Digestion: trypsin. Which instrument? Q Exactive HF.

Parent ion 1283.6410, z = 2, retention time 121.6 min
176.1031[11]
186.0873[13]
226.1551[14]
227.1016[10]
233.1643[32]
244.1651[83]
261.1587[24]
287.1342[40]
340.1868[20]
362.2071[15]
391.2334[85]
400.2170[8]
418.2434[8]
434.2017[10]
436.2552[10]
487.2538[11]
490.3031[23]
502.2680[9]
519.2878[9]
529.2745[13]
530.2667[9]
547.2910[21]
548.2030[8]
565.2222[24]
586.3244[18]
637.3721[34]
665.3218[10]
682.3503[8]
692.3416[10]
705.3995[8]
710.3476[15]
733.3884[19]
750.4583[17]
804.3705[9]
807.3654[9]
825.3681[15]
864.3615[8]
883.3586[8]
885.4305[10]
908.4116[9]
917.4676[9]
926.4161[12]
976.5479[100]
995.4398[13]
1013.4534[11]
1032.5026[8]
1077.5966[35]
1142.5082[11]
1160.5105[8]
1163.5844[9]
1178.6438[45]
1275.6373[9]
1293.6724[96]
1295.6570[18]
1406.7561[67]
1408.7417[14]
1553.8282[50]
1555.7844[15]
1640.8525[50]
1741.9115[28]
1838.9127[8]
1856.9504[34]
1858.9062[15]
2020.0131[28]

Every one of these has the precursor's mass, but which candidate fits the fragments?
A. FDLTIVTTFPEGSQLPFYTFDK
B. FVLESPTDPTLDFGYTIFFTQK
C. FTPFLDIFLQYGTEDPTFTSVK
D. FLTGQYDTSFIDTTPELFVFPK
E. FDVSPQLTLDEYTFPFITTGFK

D, i.e. FLTGQYDTSFIDTTPELFVFPK.

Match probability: 99%
Peak assignments: {"int(GQ)": 186.09, "y2-H2O": 226.16, "int(PE)": 227.10, "a2": 233.16, "y2": 244.17, "b2": 261.16, "int(TGQ)": 287.13, "int(PEL)": 340.19, "b3": 362.21, "y3": 391.23, "int(LTGQ)": 400.22, "int(PELF)": 487.25, "y4": 490.30, "a5": 519.29, "b5-H2O": 529.27, "b5-NH3": 530.27, "b5": 547.29, "int(PELFV)": 586.32, "y5": 637.37, "a6": 682.35, "b6-H2O": 692.34, "b6": 710.35, "int(PELFVF)": 733.39, "y6": 750.46, "b7-H2O": 807.37, "b7": 825.37, "b8-H2O": 908.41, "b8": 926.42, "y8": 976.55, "b9-H2O": 995.44, "b9": 1013.45, "y9": 1077.60, "b10-H2O": 1142.51, "b10": 1160.51, "y10": 1178.64, "y11": 1293.67, "y12": 1406.76, "y13": 1553.83, "y14": 1640.85, "y15": 1741.91, "y16-H2O": 1838.91, "y16": 1856.95, "y17": 2020.01}